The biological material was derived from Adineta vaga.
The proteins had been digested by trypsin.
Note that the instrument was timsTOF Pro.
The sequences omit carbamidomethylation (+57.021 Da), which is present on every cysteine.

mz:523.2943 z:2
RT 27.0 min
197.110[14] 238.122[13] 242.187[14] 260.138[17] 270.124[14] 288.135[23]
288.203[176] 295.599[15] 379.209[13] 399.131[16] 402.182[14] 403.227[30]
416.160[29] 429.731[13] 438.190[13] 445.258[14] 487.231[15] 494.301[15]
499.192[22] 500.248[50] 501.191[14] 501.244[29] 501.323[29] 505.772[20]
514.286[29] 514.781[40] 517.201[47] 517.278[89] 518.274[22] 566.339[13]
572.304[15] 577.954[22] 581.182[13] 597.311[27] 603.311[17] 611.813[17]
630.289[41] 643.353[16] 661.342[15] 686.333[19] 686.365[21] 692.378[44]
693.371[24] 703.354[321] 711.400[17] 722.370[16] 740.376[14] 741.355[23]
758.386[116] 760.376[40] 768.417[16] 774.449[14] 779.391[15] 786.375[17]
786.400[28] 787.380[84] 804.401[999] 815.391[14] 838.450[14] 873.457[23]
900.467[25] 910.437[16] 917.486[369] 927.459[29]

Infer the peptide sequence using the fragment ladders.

With a charge of 2+, the precursor at m/z 523.2943 amounts to 1044.574 Da as a neutral molecule.

y series | from C-terminus | start H2O + H+ (19.018):
y2 288.203: +269.185 = a gap that fits L/I + R (order open)
y3 403.227: +115.024 = D
y4 517.278: +114.051 = N
y5 703.354: +186.076 = W
y6 804.401: +101.047 = T
y7 917.486: +113.085 = L/I
Gap between the last y ion and the whole peptide (MH+): 128.10 = K

The b ladder begins at 1.007 (a proton) and is read from the N-terminus:
b2 242.187: +241.180 = a gap that fits K + L/I (order open)
b? 643.353: +401.166 = residues left unassigned
b? 758.386: +115.033 = D
Delta (MH+ - H2O - last b): 269.18 = a gap that fits L/I + R (order open)

What the steps support is KLTWND(269.185 Da); they leave the rest open. I and L are not distinguished.

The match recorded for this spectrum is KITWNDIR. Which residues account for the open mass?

269.185: IR, 269.185 by calculation
The peptide's calculated mass is 1044.572 Da.

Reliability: very high
Assigned peaks:
242.187: b2
260.138: internal TW-CO
270.124: internal TW-H2O
288.135: internal TW
288.203: y2
403.227: y3
416.160: internal WND
500.248: y4-NH3
514.286: p-H2O^2
514.781: p-NH3^2
517.201: internal TWND
517.278: y4
643.353: b5
686.333: y5-NH3
703.354: y5
740.376: b6-H2O
741.355: b6-NH3
758.386: b6
787.380: y6-NH3
804.401: y6
900.467: y7-NH3
917.486: y7